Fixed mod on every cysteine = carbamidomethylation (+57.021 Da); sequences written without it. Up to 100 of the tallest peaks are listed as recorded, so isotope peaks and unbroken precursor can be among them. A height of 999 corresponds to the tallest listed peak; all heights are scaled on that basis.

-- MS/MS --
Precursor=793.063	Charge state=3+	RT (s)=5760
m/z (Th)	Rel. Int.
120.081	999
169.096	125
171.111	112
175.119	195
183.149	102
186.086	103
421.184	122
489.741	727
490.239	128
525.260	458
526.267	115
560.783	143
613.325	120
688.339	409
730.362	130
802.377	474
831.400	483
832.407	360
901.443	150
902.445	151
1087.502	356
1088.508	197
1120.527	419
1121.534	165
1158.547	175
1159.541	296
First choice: RASSPFGQFAAVADAVNPAVMDR (prob. 99%)
Modified residues: none; Explained intensity: 91%; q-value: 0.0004; Measured neutral mass: 2376.167 Da; Stretches of unproven order: R1-Q8, D14-A15, P18-V20, M21-D22
Peak identities:
120.08 → imm F
169.10 → internal PA
171.11 → internal AV
175.12 → y_1+
186.09 → internal GQ
421.18 → y_3+
489.74 → b_9++
490.24 → b_9++ isotope
525.26 → b_10++
560.78 → b_11++
688.34 → y_6+
730.36 → b_15-NH3++
802.38 → y_7+
831.40 → b_8+
832.41 → b_8+ isotope
901.44 → y_8+
902.45 → y_8+ isotope
1087.50 → y_10+
1088.51 → y_10+ isotope
1120.53 → b_11+
1121.53 → b_11+ isotope
1158.55 → y_11+

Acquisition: Sample details: organism: Mycobacterium smegmatis; material: cell lysate immunoprecipitate; treatment: anti-FLAG pull-down; time: 12 h growth. Digested with trypsin. Run on orbitrap, fragmented with HCD.